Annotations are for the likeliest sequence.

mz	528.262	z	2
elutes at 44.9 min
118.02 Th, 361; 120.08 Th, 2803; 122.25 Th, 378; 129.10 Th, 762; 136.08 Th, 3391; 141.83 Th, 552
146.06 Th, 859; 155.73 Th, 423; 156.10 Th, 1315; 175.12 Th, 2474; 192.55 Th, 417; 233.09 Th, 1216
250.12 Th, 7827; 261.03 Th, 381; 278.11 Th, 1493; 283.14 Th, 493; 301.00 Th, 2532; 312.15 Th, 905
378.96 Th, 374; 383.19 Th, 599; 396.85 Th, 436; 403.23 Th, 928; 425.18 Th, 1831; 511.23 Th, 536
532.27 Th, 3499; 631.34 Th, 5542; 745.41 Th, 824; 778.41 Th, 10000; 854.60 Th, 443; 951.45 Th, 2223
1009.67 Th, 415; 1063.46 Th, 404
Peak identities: 120.08 is immonium F | 136.08 is immonium Y | 175.12 is y1 | 250.12 is a2 | 278.11 is b2 | 403.23 is y3 | 425.18 is b3 | 532.27 is y4 | 631.34 is y5 | 778.41 is y6
Putative IDs:
  NYFVELDR (near certain)
Mods: none
Calculated monoisotopic mass: 1054.5084 Da
Matched intensity: 70%
Observed mass: 1054.509 Da
Order not shown by the fragments: N1-Y2, L6-D7

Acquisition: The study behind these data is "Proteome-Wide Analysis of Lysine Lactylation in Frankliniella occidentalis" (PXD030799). Material from Frankliniella sp. BIOUG14947-G11 was analysed. Whole thrips ground in liquid nitrogen, urea lysis, TCA precipitation, trypsin digestion, anti-L-lactyllysine antibody immunoaffinity enrichment; nanoLC reversed-phase C18, 60 min gradient, Orbitrap data-dependent MS/MS (HCD). Sample conditions: material: whole insect; extract: anti-lactyllysine immunoaffinity enrichment. Digest: trypsin. Acquisition: HCD on Q Exactive HF.